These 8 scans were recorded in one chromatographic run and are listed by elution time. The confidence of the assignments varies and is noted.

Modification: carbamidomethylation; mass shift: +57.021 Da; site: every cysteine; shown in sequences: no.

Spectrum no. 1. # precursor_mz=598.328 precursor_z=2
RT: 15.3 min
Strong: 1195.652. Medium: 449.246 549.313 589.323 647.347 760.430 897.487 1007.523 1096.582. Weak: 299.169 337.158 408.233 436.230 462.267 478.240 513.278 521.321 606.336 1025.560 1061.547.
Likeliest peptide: VAQHLGQSTVR
Confidence: 0.99
PTMs: none
Share of listed intensity explained: 91%
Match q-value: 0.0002
Protein match: ATP synthase subunit beta (atpD, Q9A2V9)
Observed mass: 1194.641 Da
Cleavage: one end was not made by the enzyme
Peak annotations:
462.267,y4
647.347,y6
760.430,y7
897.487,y8
449.246,y8 2+
513.278,y9 2+
1096.582,y10
299.169,b3
436.230,b4
549.313,b5
606.336,b6
408.233,a4
521.321,a5
589.323,parent-H2O 2+
1195.652,parent

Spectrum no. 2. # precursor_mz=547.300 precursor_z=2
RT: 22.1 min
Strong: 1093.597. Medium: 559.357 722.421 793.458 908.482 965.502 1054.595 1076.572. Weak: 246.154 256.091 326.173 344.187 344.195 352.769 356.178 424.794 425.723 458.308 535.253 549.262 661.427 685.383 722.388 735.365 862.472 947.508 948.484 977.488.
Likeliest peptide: KGDAYTVLAR
Confidence: 0.99
PTMs: none
Share of listed intensity explained: 80%
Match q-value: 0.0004
Protein match: DNA polymerase III subunit gamma/tau (dnaX, A0A0H3C6E2)
Observed mass: 1092.585 Da
Cleavage: one end was not made by the enzyme
Peak annotations:
246.154,y2
458.308,y4
559.357,y5
722.421,y6
793.458,y7
908.482,y8
965.502,y9
535.253,b5
735.365,b7
947.508,y9-H2O
948.484,y9-NH3
1093.597,parent

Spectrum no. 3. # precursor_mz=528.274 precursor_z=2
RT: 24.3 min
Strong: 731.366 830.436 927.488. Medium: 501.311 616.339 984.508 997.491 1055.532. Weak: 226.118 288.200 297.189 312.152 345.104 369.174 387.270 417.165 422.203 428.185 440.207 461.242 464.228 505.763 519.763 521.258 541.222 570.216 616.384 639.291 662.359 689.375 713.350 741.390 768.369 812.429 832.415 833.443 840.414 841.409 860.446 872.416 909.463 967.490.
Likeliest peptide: AGPVDDNVLR
Confidence: 0.99
PTMs: none
Share of listed intensity explained: 84%
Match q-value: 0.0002
Protein match: Deoxyhypusine synthase-like protein (CC_0359, Q9AB72)
Observed mass: 1054.533 Da
Cleavage: one end was not made by the enzyme
Peak annotations:
288.200,y2
387.270,y3
501.311,y4
616.339,y5
731.366,y6
830.436,y7
927.488,y8
984.508,y9
226.118,b3
713.350,y6-H2O
812.429,y7-H2O
967.490,y9-NH3
422.203,b5-H2O
519.763,parent-NH3 2+
312.152,int(PVD)
345.104,int(DDN)
369.174,int(GPVD)
541.222,int(PVDDN)

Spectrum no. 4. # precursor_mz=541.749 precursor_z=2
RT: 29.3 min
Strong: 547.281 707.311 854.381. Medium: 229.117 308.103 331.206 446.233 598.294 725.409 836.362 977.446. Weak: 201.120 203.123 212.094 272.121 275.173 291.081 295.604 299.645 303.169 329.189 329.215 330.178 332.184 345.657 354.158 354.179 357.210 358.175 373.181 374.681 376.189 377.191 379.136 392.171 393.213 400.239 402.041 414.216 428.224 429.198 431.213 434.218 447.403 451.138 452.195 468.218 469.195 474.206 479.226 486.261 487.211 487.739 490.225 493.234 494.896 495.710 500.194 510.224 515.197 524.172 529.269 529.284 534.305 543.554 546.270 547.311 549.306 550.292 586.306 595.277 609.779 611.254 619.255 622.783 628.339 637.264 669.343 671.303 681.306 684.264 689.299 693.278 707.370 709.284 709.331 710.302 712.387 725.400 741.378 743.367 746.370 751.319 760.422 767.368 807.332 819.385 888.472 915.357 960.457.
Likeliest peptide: DLFCTN[+0.9840]GVR
Confidence: 0.90
PTMs: deamidation on N6
Share of listed intensity explained: 70%
Protein match: Glutamyl-tRNA(Gln) amidotransferase subunit A (gatA, B8GZJ5)
Observed mass: 1081.483 Da
Peak annotations:
331.206,y3
446.233,y4
547.281,y5
707.311,y6
354.158,y6 2+
854.381,y7
229.117,b2
376.189,b3
637.264,b5
428.224,y4-H2O
529.269,y5-H2O
689.299,y6-H2O
836.362,y7-H2O
358.175,b3-H2O
619.255,b5-H2O
201.120,a2
272.121,int(N[+0.9840]GV)
308.103,int(FC)

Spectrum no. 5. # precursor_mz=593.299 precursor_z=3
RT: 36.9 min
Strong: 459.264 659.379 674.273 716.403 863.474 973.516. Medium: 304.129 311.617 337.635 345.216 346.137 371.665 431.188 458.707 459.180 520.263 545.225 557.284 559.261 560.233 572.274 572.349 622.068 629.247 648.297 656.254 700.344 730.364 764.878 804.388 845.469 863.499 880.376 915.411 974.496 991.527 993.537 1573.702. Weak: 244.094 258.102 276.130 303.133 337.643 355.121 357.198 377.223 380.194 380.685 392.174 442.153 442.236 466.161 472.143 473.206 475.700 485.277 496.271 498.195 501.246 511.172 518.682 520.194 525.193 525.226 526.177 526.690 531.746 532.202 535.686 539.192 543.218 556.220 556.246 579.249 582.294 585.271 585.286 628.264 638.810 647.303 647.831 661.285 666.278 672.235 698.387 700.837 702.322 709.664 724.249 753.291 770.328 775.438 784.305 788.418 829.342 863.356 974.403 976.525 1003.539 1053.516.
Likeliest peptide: SQSQQ[+0.9840]NIQFGSLNIGR
Confidence: 0.80
Alternative assignments: SQSQQN[+0.9840]IQFGSLNIGR (0.10); SQSQ[+0.9840]QNIQFGSLNIGR (0.05)
Protein match: TonB dependent receptor (CCNA_03615, A0A0H3CDK2)
Observed mass: 1776.875 Da
Peak annotations (top candidate):
459.264,y4
572.349,y5
659.379,y6
716.403,y7
863.474,y8
991.527,y9
496.271,y9 2+
303.133,b3
431.188,b4
560.233,b5
674.273,b6
915.411,b8
442.236,y4-NH3
698.387,y7-H2O
845.469,y8-H2O
973.516,y9-H2O
974.496,y9-NH3
656.254,b6-H2O
770.328,b7-NH3
244.094,int(Q[+0.9840]N)
459.180,int(SQQ[+0.9840]N)

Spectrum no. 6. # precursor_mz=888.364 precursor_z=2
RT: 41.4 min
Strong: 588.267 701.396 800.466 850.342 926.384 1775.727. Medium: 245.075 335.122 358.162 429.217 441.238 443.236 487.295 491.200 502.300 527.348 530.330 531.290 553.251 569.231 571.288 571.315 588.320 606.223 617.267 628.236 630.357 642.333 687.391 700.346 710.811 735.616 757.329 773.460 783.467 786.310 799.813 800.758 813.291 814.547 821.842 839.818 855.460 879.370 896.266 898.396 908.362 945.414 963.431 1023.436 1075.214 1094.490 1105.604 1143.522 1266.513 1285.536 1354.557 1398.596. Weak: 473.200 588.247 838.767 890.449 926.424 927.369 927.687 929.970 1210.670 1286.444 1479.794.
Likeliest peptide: THSDQDELPFDLDED
Confidence: 0.99
PTMs: none
Share of listed intensity explained: 44%
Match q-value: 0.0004
Protein match: Uncharacterized protein (CCNA_02091, A0A0H3C8X9)
Observed mass: 1774.713 Da
Cleavage: one end was not made by the enzyme
Peak annotations:
491.200,y4
606.223,y5
850.342,y7
963.431,y8
569.231,b5
813.291,b7
926.384,b8
1023.436,b9
1285.536,b11
1398.596,b12
757.329,b13 2+
821.842,b14 2+
245.075,y2-H2O
945.414,y8-H2O
908.362,b8-H2O
879.370,parent-H2O 2+
1775.727,parent
358.162,int(DEL)
588.267,int(PFDLD)

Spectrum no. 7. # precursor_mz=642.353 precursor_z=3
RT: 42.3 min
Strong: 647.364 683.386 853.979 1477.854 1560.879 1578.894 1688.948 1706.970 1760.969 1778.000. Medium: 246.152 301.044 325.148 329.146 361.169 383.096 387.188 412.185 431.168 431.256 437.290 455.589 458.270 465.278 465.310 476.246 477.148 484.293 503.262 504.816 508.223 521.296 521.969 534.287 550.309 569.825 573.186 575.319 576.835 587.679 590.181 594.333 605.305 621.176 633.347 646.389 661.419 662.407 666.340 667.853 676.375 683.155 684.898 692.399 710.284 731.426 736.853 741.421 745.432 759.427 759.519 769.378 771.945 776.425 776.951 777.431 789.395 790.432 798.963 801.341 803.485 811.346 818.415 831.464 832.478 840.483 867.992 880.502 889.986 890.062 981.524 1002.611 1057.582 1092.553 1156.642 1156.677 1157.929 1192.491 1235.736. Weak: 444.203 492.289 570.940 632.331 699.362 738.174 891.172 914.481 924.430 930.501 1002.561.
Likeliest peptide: LITHPVDPALVHALTQAE
Confidence: 0.99
PTMs: none
Share of listed intensity explained: 51%
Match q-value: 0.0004
Protein match: precorrin-2 dehydrogenase (CCNA_00024, A0A0H3C2J6)
Observed mass: 1924.037 Da
Cleavage: one end was not made by the enzyme
Peak annotations:
632.331,y6
769.378,y7
981.524,y9
575.319,y11 2+
465.278,b4
776.425,b7
1156.677,b11
647.364,b12 2+
1477.854,b14
1578.894,b15
1706.970,b16
853.979,b16 2+
1778.000,b17
329.146,y3-H2O
569.825,b11-H2O 2+
1560.879,b15-H2O
1688.948,b16-H2O
1760.969,b17-NH3
880.502,b17-H2O 2+
777.431,b7 13C

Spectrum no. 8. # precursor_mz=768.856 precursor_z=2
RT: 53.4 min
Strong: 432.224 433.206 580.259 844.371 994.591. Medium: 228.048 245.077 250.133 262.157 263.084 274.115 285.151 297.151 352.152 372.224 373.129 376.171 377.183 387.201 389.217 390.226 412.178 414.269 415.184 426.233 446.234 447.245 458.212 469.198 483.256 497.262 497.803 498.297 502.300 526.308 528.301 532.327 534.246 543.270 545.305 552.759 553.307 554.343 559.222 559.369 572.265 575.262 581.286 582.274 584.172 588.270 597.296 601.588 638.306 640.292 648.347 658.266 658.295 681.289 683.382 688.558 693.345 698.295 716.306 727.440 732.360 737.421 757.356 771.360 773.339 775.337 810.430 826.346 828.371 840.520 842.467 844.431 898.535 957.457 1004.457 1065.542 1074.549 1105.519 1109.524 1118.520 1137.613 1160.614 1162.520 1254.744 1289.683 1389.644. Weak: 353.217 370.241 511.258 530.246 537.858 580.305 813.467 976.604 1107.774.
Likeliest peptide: AGSVDLDDAIFGIDE
Confidence: 0.99
PTMs: none
Share of listed intensity explained: 29%
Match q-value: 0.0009
Protein match: Large ribosomal subunit protein uL4 (rplD, B8H4D5)
Observed mass: 1535.697 Da
Cleavage: one end was not made by the enzyme
Peak annotations:
263.084,y2
376.171,y3
580.259,y5
693.345,y6
543.270,b6
658.295,b7
773.339,b8
844.371,b9
957.457,b10
1389.644,b14
245.077,y2-H2O
415.184,y4-H2O
297.151,b4-H2O
412.178,b5-H2O
640.292,b7-H2O
826.346,b9-H2O
389.217,int(AIFG)
433.206,int(FGID)

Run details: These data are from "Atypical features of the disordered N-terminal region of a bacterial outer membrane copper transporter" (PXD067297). The sample was taken from Caulobacter vibrioides NA1000. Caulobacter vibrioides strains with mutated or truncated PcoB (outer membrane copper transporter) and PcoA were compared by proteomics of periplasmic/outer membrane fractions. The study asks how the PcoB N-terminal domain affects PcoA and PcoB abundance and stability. Experimental condition: strain: NA1000; medium: PYE. Digestion: trypsin. Note that the instrument was timsTOF Pro.